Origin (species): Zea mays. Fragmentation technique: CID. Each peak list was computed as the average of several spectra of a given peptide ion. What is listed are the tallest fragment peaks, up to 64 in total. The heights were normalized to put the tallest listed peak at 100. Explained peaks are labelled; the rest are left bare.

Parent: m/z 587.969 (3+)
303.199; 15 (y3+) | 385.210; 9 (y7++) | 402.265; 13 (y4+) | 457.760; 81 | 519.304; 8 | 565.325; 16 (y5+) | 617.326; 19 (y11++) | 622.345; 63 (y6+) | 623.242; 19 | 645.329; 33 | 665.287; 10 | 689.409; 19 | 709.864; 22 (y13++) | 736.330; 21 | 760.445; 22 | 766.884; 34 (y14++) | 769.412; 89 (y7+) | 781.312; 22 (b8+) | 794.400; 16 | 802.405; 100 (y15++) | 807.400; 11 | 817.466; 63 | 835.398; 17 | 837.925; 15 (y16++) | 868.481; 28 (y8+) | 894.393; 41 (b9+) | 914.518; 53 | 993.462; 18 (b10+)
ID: SAANANHDLVFGYVGVK
Posterior probability: 99%
Modifications: none
Elemental formula: C79H120N22O24
Monoisotopic mass: 1760.8846 Da
Order not shown by the fragments: A5-N6, H7-D8, G15-K17